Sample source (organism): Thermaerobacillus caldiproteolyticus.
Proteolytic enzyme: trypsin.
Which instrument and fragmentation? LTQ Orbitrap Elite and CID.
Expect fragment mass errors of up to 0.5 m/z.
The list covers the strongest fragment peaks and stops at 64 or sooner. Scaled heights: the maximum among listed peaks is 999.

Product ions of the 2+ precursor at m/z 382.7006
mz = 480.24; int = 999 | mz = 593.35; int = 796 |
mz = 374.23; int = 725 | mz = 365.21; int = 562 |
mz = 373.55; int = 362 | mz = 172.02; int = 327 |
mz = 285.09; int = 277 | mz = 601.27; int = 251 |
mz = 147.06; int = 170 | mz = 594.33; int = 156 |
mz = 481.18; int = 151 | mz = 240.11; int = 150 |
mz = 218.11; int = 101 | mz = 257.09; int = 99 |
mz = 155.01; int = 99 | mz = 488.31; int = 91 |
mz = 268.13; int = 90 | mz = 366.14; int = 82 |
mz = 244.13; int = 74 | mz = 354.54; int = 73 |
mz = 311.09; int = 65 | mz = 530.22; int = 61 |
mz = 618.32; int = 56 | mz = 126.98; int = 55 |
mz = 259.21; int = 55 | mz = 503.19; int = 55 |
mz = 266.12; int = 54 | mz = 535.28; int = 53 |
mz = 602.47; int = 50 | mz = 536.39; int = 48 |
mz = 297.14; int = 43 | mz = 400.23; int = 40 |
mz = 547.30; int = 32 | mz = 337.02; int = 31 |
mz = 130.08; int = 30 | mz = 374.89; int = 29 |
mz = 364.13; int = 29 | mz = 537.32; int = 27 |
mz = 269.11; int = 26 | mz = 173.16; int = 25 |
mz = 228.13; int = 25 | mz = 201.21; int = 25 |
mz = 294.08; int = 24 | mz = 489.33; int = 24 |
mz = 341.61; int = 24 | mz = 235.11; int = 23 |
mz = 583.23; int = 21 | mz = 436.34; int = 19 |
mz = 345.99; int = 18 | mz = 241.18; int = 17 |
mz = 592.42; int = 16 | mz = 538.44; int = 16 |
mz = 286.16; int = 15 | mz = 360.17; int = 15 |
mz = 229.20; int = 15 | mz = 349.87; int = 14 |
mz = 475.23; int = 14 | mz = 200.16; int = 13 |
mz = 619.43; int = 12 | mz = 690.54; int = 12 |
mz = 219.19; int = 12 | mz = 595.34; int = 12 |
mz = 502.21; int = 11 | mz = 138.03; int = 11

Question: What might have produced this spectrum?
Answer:
* GNIDFAK - confident, 99%

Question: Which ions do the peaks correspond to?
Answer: 130.08 -> y1-NH3 | 147.06 -> y1 | 155.01 -> b2-NH3 | 172.02 -> b2 | 218.11 -> y2 | 257.09 -> a3 | 268.13 -> b3-NH3 | 285.09 -> b3 | 297.14 -> y5++ | 365.21 -> y3 | 366.14 -> y3 isotope | 373.55 -> parent-H2O++ | 400.23 -> b4 | 480.24 -> y4 | 481.18 -> y4 isotope | 530.22 -> b5-NH3 | 547.30 -> b5 | 593.35 -> y5 | 594.33 -> y5 isotope | 601.27 -> b6-NH3 | 618.32 -> b6 | 619.43 -> b6 isotope

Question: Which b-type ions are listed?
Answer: b2, b3, b4, b5 and b6.

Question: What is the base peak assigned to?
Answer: m/z 480.24 is identified as y4, representing the last 4 residues (DFAK), charge 1+.